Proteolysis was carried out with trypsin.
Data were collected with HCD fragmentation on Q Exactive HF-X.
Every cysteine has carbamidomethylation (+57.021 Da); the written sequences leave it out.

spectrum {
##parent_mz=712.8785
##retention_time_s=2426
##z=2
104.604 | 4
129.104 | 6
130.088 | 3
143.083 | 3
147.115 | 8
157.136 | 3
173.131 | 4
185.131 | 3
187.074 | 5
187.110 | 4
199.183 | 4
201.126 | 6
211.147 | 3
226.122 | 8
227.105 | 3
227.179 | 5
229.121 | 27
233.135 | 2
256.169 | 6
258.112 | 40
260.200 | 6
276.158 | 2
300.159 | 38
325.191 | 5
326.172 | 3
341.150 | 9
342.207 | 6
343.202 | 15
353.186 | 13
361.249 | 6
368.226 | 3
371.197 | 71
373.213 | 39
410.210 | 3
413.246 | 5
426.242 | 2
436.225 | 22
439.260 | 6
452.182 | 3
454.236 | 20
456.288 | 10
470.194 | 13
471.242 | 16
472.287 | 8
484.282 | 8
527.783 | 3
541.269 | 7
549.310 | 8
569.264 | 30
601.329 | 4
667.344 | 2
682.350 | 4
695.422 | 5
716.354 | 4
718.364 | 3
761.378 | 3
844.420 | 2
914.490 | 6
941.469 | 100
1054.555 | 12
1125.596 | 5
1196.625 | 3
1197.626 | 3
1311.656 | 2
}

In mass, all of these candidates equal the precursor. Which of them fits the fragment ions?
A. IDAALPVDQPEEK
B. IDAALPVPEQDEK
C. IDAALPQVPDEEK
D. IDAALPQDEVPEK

Option D: IDAALPQDEVPEK. The b and y ion matches total 13 for A, 13 for B, 14 for C and 16 for D.

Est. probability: 99%
Matched peaks:
m/z 147.115: y1 +K
m/z 276.158: y2 +E
m/z 373.213: y3 +P
m/z 472.287: y4 +V
m/z 601.329: y5 +E
m/z 716.354: y6 +D
m/z 844.420: y7 +Q
m/z 941.469: y8 +P
m/z 471.242: y8++
m/z 1054.555: y9 +L
m/z 527.783: y9++
m/z 1125.596: y10 +A
m/z 1196.625: y11 +A
m/z 1311.656: y12 +D
m/z 229.121: b2 +ID
m/z 300.159: b3 +A
m/z 371.197: b4 +A
m/z 484.282: b5 +L
m/z 129.104: y1-H2O
m/z 130.088: y1-NH3
m/z 353.186: b4-H2O
m/z 201.126: a2
m/z 343.202: a4
m/z 456.288: a5
m/z 143.083: int(AA)
m/z 157.136: int(AL-CO)
m/z 185.131: int(AL)
m/z 187.074: int(DA)
m/z 211.147: int(LP)
m/z 226.122: int(PQ)
m/z 227.105: int(PE)
m/z 256.169: int(AAL)
m/z 258.112: int(DAA)
m/z 326.172: int(EVP)
m/z 341.150: int(PQD)
m/z 454.236: int(LPQD)
m/z 470.194: int(PQDE)
m/z 569.264: int(PQDEV)
m/z 1197.626: y11 M+1